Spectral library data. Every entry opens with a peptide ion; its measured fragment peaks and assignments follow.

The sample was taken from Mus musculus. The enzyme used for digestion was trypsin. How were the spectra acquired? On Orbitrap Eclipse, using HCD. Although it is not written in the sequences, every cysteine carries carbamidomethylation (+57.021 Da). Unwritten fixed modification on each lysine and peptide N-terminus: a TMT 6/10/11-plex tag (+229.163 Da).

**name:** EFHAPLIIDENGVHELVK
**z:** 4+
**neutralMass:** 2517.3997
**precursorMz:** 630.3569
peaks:
(110.07; 760) <immonium H>
(120.08; 41) <immonium F>
(136.08; 21)
(141.10; 33) <internal-AP-28>
(169.10; 47) <internal-AP>
(172.07; 27) <internal-NG>
(175.12; 37)
(176.16; 23)
(181.57; 69)
(183.15; 519) <internal-PL-28>
(199.18; 108) <internal-LI-28>
(211.14; 459) <internal-PL>
(217.08; 22) <internal-DE-28>
(226.08; 21)
(227.18; 50) <internal-LI>
(229.12; 33) <internal-ID>
(230.17; 299) <cleaved tag>
(237.13; 27) <internal-VH>
(239.11; 53) <internal-HE-28>
(245.08; 54) <internal-DE>
(248.18; 39)
(249.10; 40) <internal-HE-18>
(257.14; 21)
(267.11; 139) <internal-HE>
(271.14; 20) <internal-NGV>
(282.18; 34) <internal-APL>
(294.16; 23) <internal-GVH>
(301.11; 21) <internal-ENG>
(308.18; 825)
(322.17; 651) <b3^2>
(324.23; 142) <internal-PLI>
(329.11; 26)
(331.22; 122) <a1>
(342.20; 29) <internal-IID>
(343.69; 55)
(357.69; 344) <b4^2>
(358.16; 27) <internal-IDE>
(359.12; 27) <internal-DEN>
(359.21; 521) <b1>
(362.18; 59) <internal-HEL-18>
(366.18; 21) <internal-VHE>
(376.24; 24)
(376.28; 552) <y1>
(380.19; 50) <internal-HEL>
(406.22; 152) <b5^2>
(409.76; 29)
(416.14; 99) <internal-DENG>
(423.20; 30) <internal-GVHE>
(427.77; 193) <y5^2>
(440.72; 23)
(448.76; 96)
(462.76; 150) <b6^2>
(470.19; 30)
(475.34; 432) <y2>
(478.29; 245) <a2>
(479.26; 45) <internal-VHEL>
(487.21; 23)
(505.30; 52)
(506.28; 999) <b2>
(515.21; 31)
(519.30; 31) <b7^2>
(519.80; 36) <b7^2 isotope>
(523.31; 27)
(529.23; 39)
(537.24; 29)
(552.34; 40) <internal-PLIID>
(562.83; 32) <y8^2>
(583.27; 23)
(588.43; 537) <y3>
(599.35; 22)
(615.34; 299) <a3>
(618.35; 42) <y9-18^2>
(627.36; 39) <y9^2>
(633.36; 35) <b9^2>
(643.34; 654) <b3>
(652.27; 38)
(684.87; 92) <y10^2>
(686.38; 111) <a4>
(699.46; 61) <y4-18>
(714.38; 485) <b4>
(717.47; 447) <y4>
(732.90; 22) <y11-17^2>
(741.41; 93) <y11^2>
(765.35; 38)
(781.31; 33)
(789.44; 27) <y12-17^2>
(797.95; 58) <y12^2>
(798.45; 62) <y12^2 isotope>
(854.53; 432) <y5>
(855.00; 39)
(878.44; 25)
(894.39; 68)
(924.51; 38) <b6>
(953.60; 31) <y6>
(1007.48; 44)
(1010.62; 58) <y7>
(1124.66; 39) <y8>
(1253.70; 21) <y9>
(1368.73; 52) <y10>
(1481.81; 22) <y11>
$$$$
Match probability: 0.99

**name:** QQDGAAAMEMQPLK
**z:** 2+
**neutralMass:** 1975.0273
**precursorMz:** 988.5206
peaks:
(110.07; 42)
(136.08; 32)
(167.08; 14)
(173.15; 74)
(175.09; 23) <internal-AM-28>
(175.12; 19)
(175.16; 31)
(176.16; 72)
(181.57; 110)
(183.15; 32)
(186.15; 85)
(188.16; 112)
(200.10; 21) <internal-GAA>
(203.08; 18) <internal-AM>
(208.11; 15)
(212.10; 41)
(218.15; 13)
(219.15; 15)
(221.16; 21)
(222.16; 22)
(229.17; 24)
(230.17; 999) <cleaved tag>
(233.10; 22) <internal-ME-28>
(236.09; 14)
(243.08; 18) <internal-ME-18>
(244.09; 45) <internal-QD>
(247.20; 77)
(248.18; 55)
(260.11; 33) <internal-MQ>
(261.09; 66) <internal-ME>
(271.14; 21) <internal-GAAA>
(273.21; 16)
(301.11; 18) <internal-QDG>
(301.21; 13)
(301.24; 15)
(315.13; 13) <internal-DGAA>
(317.20; 20)
(330.23; 200) <a1>
(331.22; 23)
(331.25; 25)
(332.13; 28) <internal-AME>
(354.14; 14)
(355.12; 44)
(358.23; 296) <b1>
(359.21; 33)
(365.69; 13)
(375.26; 41)
(376.28; 376) <y1>
(386.17; 21)
(400.71; 19)
(412.15; 13)
(426.16; 49)
(429.28; 18)
(430.29; 18)
(431.30; 15)
(432.29; 23)
(458.29; 34) <a2>
(486.29; 100) <b2>
(489.36; 77) <y2>
(497.20; 18)
(499.34; 22)
(503.31; 23)
(504.30; 14)
(529.33; 38)
(584.29; 29) <b3-17>
(586.41; 306) <y3>
(601.31; 330) <b3>
(641.31; 14) <b4-17>
(658.34; 140) <b4>
(684.35; 14)
(696.46; 21) <y4-18>
(697.44; 44) <y4-17>
(701.38; 134) <a5>
(712.34; 14) <b5-17>
(714.47; 13) <y4>
(729.37; 244) <b5>
(772.41; 49) <a6>
(782.40; 14) <b6-18>
(783.39; 20) <b6-17>
(800.41; 241) <b6>
(843.45; 27) <a7>
(845.51; 13) <y5>
(846.51; 14) <y5 isotope>
(854.42; 18) <b7-17>
(871.45; 206) <b7>
(974.49; 16) <a8>
(975.49; 16) <a8 isotope>
(985.46; 15) <b8-17>
(1002.49; 87) <b8>
(1103.53; 25) <a9>
(1114.50; 17) <b9-17>
(1131.53; 87) <b9>
(1132.53; 110) <b9 isotope>
(1176.65; 13)
(1262.57; 19) <b10>
(1263.57; 30)
(1279.59; 14)
(1280.60; 16)
(1363.63; 17)
(1391.63; 22)
$$$$
Match probability: 0.99

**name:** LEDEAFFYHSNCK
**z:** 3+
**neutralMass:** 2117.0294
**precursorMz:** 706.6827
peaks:
(110.07; 918) <immonium H>
(115.09; 26)
(120.08; 498) <immonium F>
(133.04; 40) <immonium C(cam)>
(136.08; 260) <immonium Y>
(166.06; 29)
(173.15; 54)
(175.12; 136)
(176.16; 72)
(181.57; 154)
(186.15; 45)
(188.16; 70)
(195.09; 28)
(207.09; 35) <internal-HS-18>
(221.10; 42)
(225.10; 68) <internal-HS>
(227.08; 29)
(229.17; 54)
(230.17; 999) <cleaved tag>
(239.11; 32)
(247.20; 83)
(248.18; 166)
(267.11; 43)
(273.13; 36) <internal-YH-28>
(273.21; 56)
(284.18; 34)
(286.15; 32)
(301.13; 67) <internal-YH>
(301.21; 31)
(301.24; 45)
(303.18; 26)
(314.70; 29)
(315.26; 68) <a1>
(319.69; 43)
(323.23; 52)
(329.24; 36)
(343.25; 118) <b1>
(345.20; 93)
(359.21; 37)
(359.25; 52) <y1-17>
(361.21; 34)
(376.24; 38)
(376.28; 384) <y1>
(421.77; 42)
(428.72; 50) <y5-18^2>
(435.23; 30)
(435.77; 73)
(437.72; 51) <y5^2>
(442.25; 29)
(447.31; 26)
(458.28; 40)
(472.30; 70) <b2>
(474.24; 30)
(489.36; 62)
(492.31; 75)
(505.32; 26)
(515.33; 96)
(534.85; 33)
(536.31; 94) <y2>
(548.85; 89)
(584.36; 42)
(587.32; 290) <b3>
(611.37; 46)
(614.37; 34)
(619.33; 41)
(628.86; 35)
(629.37; 35)
(630.36; 62)
(637.38; 30)
(642.36; 44)
(645.46; 32)
(647.39; 29)
(650.35; 172) <y3>
(678.90; 30)
(686.39; 26)
(688.37; 78) <a4>
(692.89; 52)
(716.37; 327) <b4>
(719.39; 38)
(737.38; 401) <y4>
(755.41; 34)
(757.41; 54)
(759.41; 118) <a5>
(787.40; 520) <b5>
(870.52; 50)
(874.44; 101) <y5>
(906.48; 139) <a6>
(934.47; 425) <b6>
(983.61; 28)
(988.47; 30)
(1037.51; 48) <y6>
(1053.55; 63) <a7>
(1076.52; 28)
(1081.54; 180) <b7>
(1096.69; 32)
(1173.55; 59)
(1244.60; 58) <b8>
(1254.68; 80)
(1256.70; 48)
(1257.69; 53)
$$$$
Match probability: 0.99

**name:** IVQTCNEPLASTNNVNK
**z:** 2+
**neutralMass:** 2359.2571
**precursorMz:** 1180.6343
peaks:
(133.04; 16) <immonium C(cam)>
(173.15; 33)
(175.16; 16)
(176.16; 33)
(181.57; 24)
(183.15; 45) <internal-PL-28>
(186.15; 55)
(188.16; 74)
(211.14; 40) <internal-PL>
(212.10; 11)
(216.10; 17) <internal-TN>
(226.08; 11) <internal-NE-18>
(228.13; 22) <internal-VQ>
(229.09; 14) <internal-NN>
(229.17; 31)
(229.19; 11)
(230.17; 999) <cleaved tag>
(244.09; 17) <internal-NE>
(262.09; 21) <internal-TC>
(275.08; 25) <internal-CN>
(282.18; 36) <internal-PLA>
(311.17; 10)
(313.24; 15)
(315.26; 314) <a1>
(323.13; 11) <internal-NEP-18>
(341.15; 12) <internal-NEP>
(342.25; 11)
(342.27; 38)
(343.25; 388) <b1>
(351.20; 13)
(355.11; 12)
(369.21; 13) <internal-PLAS>
(376.13; 18) <internal-TCN>
(376.28; 95) <y1>
(387.10; 14)
(404.12; 28) <internal-CNE>
(414.33; 48) <a2>
(417.17; 10) <internal-STNN>
(441.34; 13)
(442.32; 227) <b2>
(459.35; 32)
(473.29; 30) <y2-17>
(487.16; 11)
(490.32; 103) <y2>
(505.17; 11) <internal-TCNE>
(542.39; 41) <a3>
(570.38; 160) <b3>
(589.39; 34) <y3>
(616.20; 15)
(627.40; 16)
(643.43; 28) <a4>
(653.42; 19) <b4-18>
(671.43; 58) <b4>
(686.40; 11) <y4-17>
(703.43; 24) <y4>
(740.45; 13)
(803.46; 44) <a5>
(817.47; 23) <y5>
(831.46; 37) <b5>
(900.48; 19)
(917.51; 22) <a6>
(945.50; 60) <b6>
(1005.55; 21) <y7>
(1046.55; 41) <a7>
(1057.52; 11) <b7-17>
(1074.54; 63) <b7>
(1076.59; 12) <y8>
(1171.59; 11) <b8>
(1286.72; 14) <y10>
$$$$
Match probability: 0.99

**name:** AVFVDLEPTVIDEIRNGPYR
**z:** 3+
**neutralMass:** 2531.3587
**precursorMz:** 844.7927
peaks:
(120.08; 142) <immonium F>
(158.09; 37) <y1-17>
(171.11; 114) <internal-PT-28>
(173.13; 30) <internal-TV-28>
(175.12; 305) <y1>
(181.10; 159) <internal-PT-18>
(181.57; 44)
(181.58; 124)
(186.15; 29)
(188.16; 60)
(197.13; 34)
(199.11; 118) <internal-PT>
(201.12; 100) <internal-TV>
(215.10; 41) <internal-VD>
(215.14; 49) <internal-LE-28>
(219.15; 119) <internal-VF-28>
(229.12; 67) <internal-DL>
(230.17; 510) <cleaved tag>
(243.13; 37) <internal-LE>
(247.14; 104) <internal-VF>
(273.21; 260) <a1>
(280.17; 85) <internal-PTV-18>
(298.18; 59) <internal-PTV>
(301.21; 560) <b1>
(328.19; 43) <internal-VDL>
(358.16; 75) <internal-DLE>
(362.17; 156) <internal-FVD>
(372.28; 168) <a2>
(376.28; 45)
(400.28; 452) <b2>
(418.21; 51) <y3-17>
(435.24; 37) <y3>
(437.72; 42)
(438.22; 44)
(438.25; 188) <y7^2>
(473.23; 30)
(475.23; 35) <y4-17>
(492.26; 145) <y4>
(502.77; 284) <y8^2>
(519.35; 62) <a3>
(526.29; 48) <internal-PTVID>
(537.76; 40)
(538.26; 57)
(547.34; 423) <b3>
(589.27; 86) <y5-17>
(606.30; 155) <y5>
(618.42; 37) <a4>
(646.41; 152) <b4>
(719.38; 36)
(745.37; 64) <y6-17>
(756.90; 37) <y13-17^2>
(757.40; 56) <y13-17^2 isotope>
(761.44; 999) <b5>
(765.41; 259) <y13^2>
(765.91; 300) <y13^2 isotope>
(830.42; 31)
(839.12; 32) <prec-17^3>
(846.53; 33) <a6>
(848.43; 50)
(858.46; 80) <y7-17>
(874.52; 205) <b6>
(878.46; 29)
(886.47; 155) <y15^2>
(886.97; 237) <y15^2 isotope>
(943.98; 34) <y16^2>
(944.49; 94)
(962.50; 33)
(975.57; 50) <a7>
(987.50; 113) <y8-17>
(993.52; 30) <y17^2>
(994.02; 52) <y17^2 isotope>
(1003.57; 363) <b7>
(1005.53; 60)
(1059.52; 51)
(1067.05; 43) <y18^2>
(1067.55; 81) <y18^2 isotope>
(1102.53; 170) <y9-17>
(1116.59; 34) <y19^2>
(1117.09; 65) <y19^2 isotope>
(1152.60; 48)
(1172.61; 51)
(1173.61; 56)
(1179.61; 29)
(1188.12; 65)
(1188.62; 112)
(1215.61; 178) <y10-17>
(1232.64; 29) <y10>
(1314.68; 52) <y11-17>
(1315.68; 57) <y11-17 isotope>
(1328.70; 30)
(1355.70; 30)
(1372.72; 38)
(1373.71; 100)
(1415.73; 64) <y12-17>
(1469.77; 73)
(1495.76; 34)
(1512.78; 155) <y13-17>
(1513.78; 160) <y13-17 isotope>
(1529.81; 57) <y13>
(1530.81; 62) <y13 isotope>
$$$$
Match probability: 0.99

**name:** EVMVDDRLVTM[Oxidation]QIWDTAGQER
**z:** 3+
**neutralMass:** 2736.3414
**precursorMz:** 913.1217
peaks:
(110.07; 383)
(120.08; 88)
(136.08; 96)
(158.09; 65) <y1-17>
(159.09; 62) <immonium W>
(169.13; 34)
(173.15; 63)
(175.12; 245) <y1>
(176.16; 50)
(181.58; 163)
(186.15; 54)
(188.16; 87)
(197.13; 35)
(201.09; 58)
(212.10; 67)
(225.10; 42)
(230.17; 999) <cleaved tag>
(239.11; 49)
(240.10; 141)
(241.08; 51)
(248.18; 144)
(253.09; 66)
(255.11; 46)
(257.12; 81)
(257.14; 39)
(258.11; 53)
(273.21; 94)
(285.13; 35)
(301.21; 165)
(317.20; 51)
(331.22; 104) <a1>
(343.25; 57)
(344.25; 36)
(351.13; 46)
(359.21; 189) <b1>
(365.69; 51)
(368.12; 73)
(368.16; 40)
(372.24; 127)
(376.28; 500)
(429.72; 80)
(430.29; 47) <a2>
(432.23; 155)
(448.28; 41)
(453.21; 35)
(455.19; 36)
(458.28; 108) <b2>
(464.27; 38)
(471.31; 55)
(473.33; 88)
(491.30; 111)
(507.28; 52)
(515.19; 34)
(520.77; 50)
(523.78; 40)
(533.28; 91)
(537.78; 34) <b7^2>
(543.33; 47)
(547.34; 37)
(560.28; 43) <y5>
(580.32; 34)
(589.32; 129) <b3>
(601.33; 35)
(634.32; 71)
(638.37; 209)
(656.42; 45)
(661.33; 266) <y6>
(662.32; 350)
(677.38; 70)
(688.39; 63) <b4>
(705.36; 64)
(720.42; 44)
(733.36; 286)
(748.42; 147)
(751.45; 207)
(776.35; 41) <y7>
(785.46; 48)
(799.92; 79)
(803.42; 154) <b5>
(834.40; 78)
(862.40; 324)
(878.46; 49)
(879.42; 56)
(891.79; 63) <prec-64^3>
(898.52; 158)
(918.44; 76) <b6>
(935.97; 69)
(944.54; 36)
(962.44; 74) <y8>
(990.46; 183)
(1007.02; 43)
(1035.58; 42)
(1057.52; 80) <b7-17>
(1075.52; 34) <y9>
(1118.51; 120)
(1170.60; 39) <b8-17>
(1246.57; 93)
(1260.60; 103)
(1286.61; 44) <y11-64>
(1387.66; 39) <y12-64>
$$$$
Match probability: 0.99